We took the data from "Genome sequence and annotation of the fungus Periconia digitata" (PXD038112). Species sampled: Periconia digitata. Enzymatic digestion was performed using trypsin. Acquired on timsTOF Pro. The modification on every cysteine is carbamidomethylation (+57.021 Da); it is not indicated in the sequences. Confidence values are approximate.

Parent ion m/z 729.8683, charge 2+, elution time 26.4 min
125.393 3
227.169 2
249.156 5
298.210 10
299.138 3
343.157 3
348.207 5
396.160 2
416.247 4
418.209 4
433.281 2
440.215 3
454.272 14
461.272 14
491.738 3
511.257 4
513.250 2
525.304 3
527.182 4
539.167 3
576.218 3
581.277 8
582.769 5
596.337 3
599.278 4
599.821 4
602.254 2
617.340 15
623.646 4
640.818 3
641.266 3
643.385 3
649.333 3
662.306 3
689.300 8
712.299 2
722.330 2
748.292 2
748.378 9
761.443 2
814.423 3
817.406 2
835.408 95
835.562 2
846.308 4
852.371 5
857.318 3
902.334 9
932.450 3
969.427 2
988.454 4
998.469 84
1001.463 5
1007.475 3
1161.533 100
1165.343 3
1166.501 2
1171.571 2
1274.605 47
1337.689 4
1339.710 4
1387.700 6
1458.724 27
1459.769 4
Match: AIIYYSMYGHIK (0.99)
Precursor mass error: -10.7 ppm
Explained intensity: 68%
Cleavages seen: 8 of 11
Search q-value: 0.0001
Protein: Flavodoxin-like domain-containing protein (PDIGIT_LOCUS4620, A0A9W4U8N4)
Position in protein: 33-44
Organism: Periconia digitata
Specificity: one end was not made by the enzyme
Residues the ladder does not order: G9-K12
Labelled peaks: [(298.210, "b3"), (418.209, "y7 2+"), (433.281, "a4"), (440.215, "int. IYY"), (454.272, "y4"), (461.272, "b4"), (581.277, "y9 2+"), (617.340, "y5"), (748.378, "y6"), (817.406, "y7-H2O"), (835.408, "y7"), (998.469, "y8"), (1161.533, "y9"), (1274.605, "y10"), (1387.700, "y11")]